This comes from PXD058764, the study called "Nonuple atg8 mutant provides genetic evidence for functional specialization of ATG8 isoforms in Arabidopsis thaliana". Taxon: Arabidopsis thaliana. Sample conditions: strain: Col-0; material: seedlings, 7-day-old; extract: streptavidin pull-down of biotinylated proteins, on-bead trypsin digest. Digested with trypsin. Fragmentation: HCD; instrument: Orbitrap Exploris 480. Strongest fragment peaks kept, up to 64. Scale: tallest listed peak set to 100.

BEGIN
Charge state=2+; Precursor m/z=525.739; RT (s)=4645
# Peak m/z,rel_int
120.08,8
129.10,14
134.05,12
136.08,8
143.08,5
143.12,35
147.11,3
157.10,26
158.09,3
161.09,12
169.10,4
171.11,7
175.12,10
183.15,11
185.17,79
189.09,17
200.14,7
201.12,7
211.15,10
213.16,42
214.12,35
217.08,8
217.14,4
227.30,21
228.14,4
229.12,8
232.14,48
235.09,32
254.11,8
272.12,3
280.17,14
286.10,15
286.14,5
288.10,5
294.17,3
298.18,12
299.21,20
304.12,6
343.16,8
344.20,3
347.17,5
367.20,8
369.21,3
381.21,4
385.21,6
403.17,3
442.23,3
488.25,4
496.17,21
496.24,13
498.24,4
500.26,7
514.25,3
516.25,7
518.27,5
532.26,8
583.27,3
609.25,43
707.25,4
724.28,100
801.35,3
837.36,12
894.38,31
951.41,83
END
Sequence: VGGLDLC(mmts)DGR - 50%; else VGGIDLC(mmts)DGR - 50%
Peak annotations (top candidate):
m/z 129.10: a2
m/z 143.12: int GL-28
m/z 157.10: b2
m/z 158.09: y1-17
m/z 171.11: int GL
m/z 175.12: y1
m/z 201.12: int LD-28
m/z 214.12: b3
m/z 228.14: int GGL
m/z 229.12: int LD
m/z 232.14: y2
m/z 286.14: int GLD
m/z 343.16: int GGLD
m/z 347.17: y3
m/z 442.23: b5
m/z 496.17: y4
m/z 609.25: y5
m/z 707.25: y6-17
m/z 724.28: y6
m/z 837.36: y7
m/z 894.38: y8
m/z 951.41: y9